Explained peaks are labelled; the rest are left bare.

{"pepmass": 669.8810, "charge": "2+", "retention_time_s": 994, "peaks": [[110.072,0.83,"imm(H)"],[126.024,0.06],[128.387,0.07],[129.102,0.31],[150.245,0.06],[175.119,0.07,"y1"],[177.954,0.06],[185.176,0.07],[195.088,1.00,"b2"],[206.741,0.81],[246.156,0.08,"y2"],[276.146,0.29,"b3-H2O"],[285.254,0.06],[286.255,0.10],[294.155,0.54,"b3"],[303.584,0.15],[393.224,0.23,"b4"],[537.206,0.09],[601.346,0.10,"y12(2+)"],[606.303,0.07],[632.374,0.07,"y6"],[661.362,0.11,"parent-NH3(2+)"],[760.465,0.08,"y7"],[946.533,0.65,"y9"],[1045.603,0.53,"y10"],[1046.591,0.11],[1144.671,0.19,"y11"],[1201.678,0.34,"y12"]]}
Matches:
  HGVVGEKSSVLAR (99%)
Molecular formula: C57H99N19O18
Cleavages seen: 8 of 12
From protein: DNA-directed RNA polymerase subunit Rpo1C (rpo1C, Q8U0M5)

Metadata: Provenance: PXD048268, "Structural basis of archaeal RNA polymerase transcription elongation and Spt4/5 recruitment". The sample material stems from Pyrococcus furiosus. Sample details: material: His-tag affinity eluate from cell lysate; genotype: His-tagged rpoD (RNA polymerase subunit D); treatment: pulldown bait: His-tagged RNA polymerase; time: 12 hours growth; medium: half-strength SME with yeast extract, peptone, pyruvate; setting: 95 °C, anaerobic. Digested with trypsin. Analysis was carried out on Q Exactive HF.